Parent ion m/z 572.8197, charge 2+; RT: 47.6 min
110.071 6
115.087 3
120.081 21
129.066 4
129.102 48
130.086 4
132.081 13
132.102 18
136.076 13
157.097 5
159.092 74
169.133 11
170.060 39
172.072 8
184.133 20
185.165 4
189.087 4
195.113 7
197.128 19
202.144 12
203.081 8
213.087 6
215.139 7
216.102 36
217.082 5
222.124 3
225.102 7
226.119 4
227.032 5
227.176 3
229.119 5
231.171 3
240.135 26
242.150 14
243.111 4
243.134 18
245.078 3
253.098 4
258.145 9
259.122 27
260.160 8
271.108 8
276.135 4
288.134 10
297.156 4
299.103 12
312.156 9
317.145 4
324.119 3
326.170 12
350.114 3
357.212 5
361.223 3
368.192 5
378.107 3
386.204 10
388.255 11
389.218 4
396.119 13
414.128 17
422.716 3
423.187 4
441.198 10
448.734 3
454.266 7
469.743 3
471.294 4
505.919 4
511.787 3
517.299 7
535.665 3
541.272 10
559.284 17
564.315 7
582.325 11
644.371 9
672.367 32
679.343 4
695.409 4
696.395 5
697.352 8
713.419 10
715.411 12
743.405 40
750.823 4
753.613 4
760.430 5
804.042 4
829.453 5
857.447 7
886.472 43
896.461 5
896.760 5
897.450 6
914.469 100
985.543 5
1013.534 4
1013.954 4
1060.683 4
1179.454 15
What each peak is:
- 132.102: y1
- 231.171: y2
- 559.284: b5
- 672.367: b6
- 743.405: b7
- 857.447: b8
- 914.469: b9
- 1013.534: b10
- 541.272: b5-H2O
- 896.461: b9-H2O
- 897.450: b9-NH3
- 448.734: b9-H2O++
- 644.371: a6
- 715.411: a7
- 829.453: a8
- 886.472: a9
- 985.543: a10
- 243.111: internal ANG
Ranking:
* REATTLANGVL 99%
Calculated monoisotopic mass: 1143.6248 Da; Precursor error: +0.1 ppm; Intensity explained: 29%; Bonds covered: 6 of 10; Protein match: Programmed cell death 6-interacting protein (PDCD6IP, Q8WUM4); Protein's organism: Homo sapiens; Order not shown by the fragments: R1-T5

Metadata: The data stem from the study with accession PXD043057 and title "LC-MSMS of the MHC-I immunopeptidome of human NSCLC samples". Species sampled: Homo sapiens. Experimental condition: material: lung tumor tissue; clinical group: non-small cell lung carcinoma; extract: MHC class I immunoprecipitation (W6/32), eluted peptides. Prep note: protease digestion skipped. The peptides were measured on orbitrap.